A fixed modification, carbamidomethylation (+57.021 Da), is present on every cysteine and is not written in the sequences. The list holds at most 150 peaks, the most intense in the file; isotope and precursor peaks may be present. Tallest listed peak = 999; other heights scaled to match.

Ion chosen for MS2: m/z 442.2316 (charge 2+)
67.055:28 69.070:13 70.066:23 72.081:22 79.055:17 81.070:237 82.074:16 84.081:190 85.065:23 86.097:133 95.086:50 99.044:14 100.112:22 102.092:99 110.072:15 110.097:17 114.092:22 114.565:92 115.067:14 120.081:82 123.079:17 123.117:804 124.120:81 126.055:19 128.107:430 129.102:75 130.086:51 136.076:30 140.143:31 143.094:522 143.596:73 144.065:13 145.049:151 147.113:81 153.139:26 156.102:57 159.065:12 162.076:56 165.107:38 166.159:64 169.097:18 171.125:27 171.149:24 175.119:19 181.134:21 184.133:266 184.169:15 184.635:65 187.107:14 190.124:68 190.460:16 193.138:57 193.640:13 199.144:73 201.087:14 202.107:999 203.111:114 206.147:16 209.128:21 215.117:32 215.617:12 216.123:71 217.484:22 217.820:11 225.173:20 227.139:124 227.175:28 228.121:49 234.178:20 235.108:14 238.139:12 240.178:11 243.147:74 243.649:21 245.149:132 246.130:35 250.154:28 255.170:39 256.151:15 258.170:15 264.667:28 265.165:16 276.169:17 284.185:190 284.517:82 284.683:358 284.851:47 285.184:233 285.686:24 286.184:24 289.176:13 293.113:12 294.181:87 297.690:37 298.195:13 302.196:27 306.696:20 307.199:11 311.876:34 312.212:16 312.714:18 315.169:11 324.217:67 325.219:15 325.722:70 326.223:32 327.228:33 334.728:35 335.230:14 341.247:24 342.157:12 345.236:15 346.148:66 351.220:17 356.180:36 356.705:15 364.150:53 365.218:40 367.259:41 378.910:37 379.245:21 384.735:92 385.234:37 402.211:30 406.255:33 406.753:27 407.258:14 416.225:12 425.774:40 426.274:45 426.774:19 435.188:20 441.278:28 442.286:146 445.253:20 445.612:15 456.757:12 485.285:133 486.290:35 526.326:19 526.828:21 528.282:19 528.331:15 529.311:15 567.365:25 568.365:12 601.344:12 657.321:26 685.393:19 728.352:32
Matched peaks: y1+ at 147.11 | y2+ at 294.18 | y3+ at 365.22 | y4+ at 528.28 | y5+ at 657.32 | b1+ at 156.10 | b2+ at 227.14 | b3+ at 356.18 | y1-H2O+ at 129.10 | y1-NH3+ at 130.09 | y2-H2O+ at 276.17 | b2-H2O+ at 209.13 | a1+ at 128.11 | a2+ at 199.14 | immonium K-NH3 at 84.08 | immonium L/I at 86.10 | immonium F at 120.08 | immonium Y at 136.08
Sequence: [+42.0106]-IAEYAFK - 75%
Precursor neutral mass: 882.449 Da

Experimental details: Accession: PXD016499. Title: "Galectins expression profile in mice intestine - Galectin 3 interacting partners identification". The biological material was derived from Mus musculus. The sample: strain: C57BL/6; material: jejunum enterocytes. Protein cleavage by trypsin. The experiment used HCD for fragmentation.